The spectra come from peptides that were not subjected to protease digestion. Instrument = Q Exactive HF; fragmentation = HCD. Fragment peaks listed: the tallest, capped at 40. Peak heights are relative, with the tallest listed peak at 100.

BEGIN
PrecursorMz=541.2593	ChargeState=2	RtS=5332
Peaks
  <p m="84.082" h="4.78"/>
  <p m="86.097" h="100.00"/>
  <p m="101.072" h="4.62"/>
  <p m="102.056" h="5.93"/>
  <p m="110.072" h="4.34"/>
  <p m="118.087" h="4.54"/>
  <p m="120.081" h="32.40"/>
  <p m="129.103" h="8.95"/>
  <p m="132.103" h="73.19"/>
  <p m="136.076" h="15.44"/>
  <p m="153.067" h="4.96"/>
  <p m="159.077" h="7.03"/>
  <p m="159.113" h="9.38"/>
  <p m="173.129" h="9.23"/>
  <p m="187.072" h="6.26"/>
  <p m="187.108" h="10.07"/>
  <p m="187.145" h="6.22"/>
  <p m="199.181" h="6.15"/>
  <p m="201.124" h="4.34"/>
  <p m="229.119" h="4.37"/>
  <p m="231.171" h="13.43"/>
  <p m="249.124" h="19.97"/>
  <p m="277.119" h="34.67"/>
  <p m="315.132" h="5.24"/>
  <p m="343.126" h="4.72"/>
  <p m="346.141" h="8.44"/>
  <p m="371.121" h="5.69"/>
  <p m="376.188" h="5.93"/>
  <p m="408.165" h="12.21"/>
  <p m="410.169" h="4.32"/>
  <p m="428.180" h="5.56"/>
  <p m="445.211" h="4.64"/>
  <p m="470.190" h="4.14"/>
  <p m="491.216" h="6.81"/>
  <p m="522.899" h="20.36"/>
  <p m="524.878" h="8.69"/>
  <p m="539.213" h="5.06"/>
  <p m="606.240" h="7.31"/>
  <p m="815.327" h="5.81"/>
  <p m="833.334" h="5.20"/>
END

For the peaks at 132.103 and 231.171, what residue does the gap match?
The match is valine (V): gap 99.068, residue mass 99.068.

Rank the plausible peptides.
{"FEVDDGTSVL": "99%"}

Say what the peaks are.
immonium L/I at 86.097; y1+ at 132.103; b2+ at 277.119; immonium F at 120.081; a2+ at 249.124; y2+ at 231.171; internal-SV at 187.108; internal-SV-CO at 159.113; b5+ at 606.240; internal-GT at 159.077; b4+ at 491.216; immonium E at 102.056; b3+ at 376.188; b8-H2O+ at 833.334; internal-EV at 229.119; internal-EV-CO at 201.124

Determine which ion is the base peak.
The annotation at m/z 86.097 is immonium L/I, which stands for the immonium ion of leucine or isoleucine.

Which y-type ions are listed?
y1 and y2.

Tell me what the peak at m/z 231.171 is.
For m/z 231.171, the assignment is y2+: the last 2 residues (VL), charge 1+.